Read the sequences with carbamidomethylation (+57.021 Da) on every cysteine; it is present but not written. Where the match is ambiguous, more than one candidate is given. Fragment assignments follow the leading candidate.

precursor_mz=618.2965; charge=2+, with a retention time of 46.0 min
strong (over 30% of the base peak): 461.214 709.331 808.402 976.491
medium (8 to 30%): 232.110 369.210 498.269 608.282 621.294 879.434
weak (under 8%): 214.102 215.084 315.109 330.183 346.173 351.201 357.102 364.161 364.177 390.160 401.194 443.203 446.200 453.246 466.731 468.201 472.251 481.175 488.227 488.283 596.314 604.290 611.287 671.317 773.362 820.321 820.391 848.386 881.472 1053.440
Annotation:
- y4, 461.214
- y9, 976.491
- y6, 709.331
- y7, 808.402
- y5, 608.282
- y8, 879.434
- internal PAVT, 369.210
- a2, 232.110
- y4-18, 443.203
- y3, 364.161
- internal TFP, 346.173
- internal PCG, 315.109
Peptide call: CVPAVTFPCGK
Confidence: secure
Formula: C54H86N14O15S2 | Monoisotopic mass: 1234.5839 Da | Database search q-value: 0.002 | Observed mass: 1234.578 Da | Order not shown by the fragments: C1-V2, C9-K11

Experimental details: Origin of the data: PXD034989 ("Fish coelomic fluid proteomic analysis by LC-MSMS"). Enzyme used for proteolysis: trypsin. Acquired on timsTOF Pro.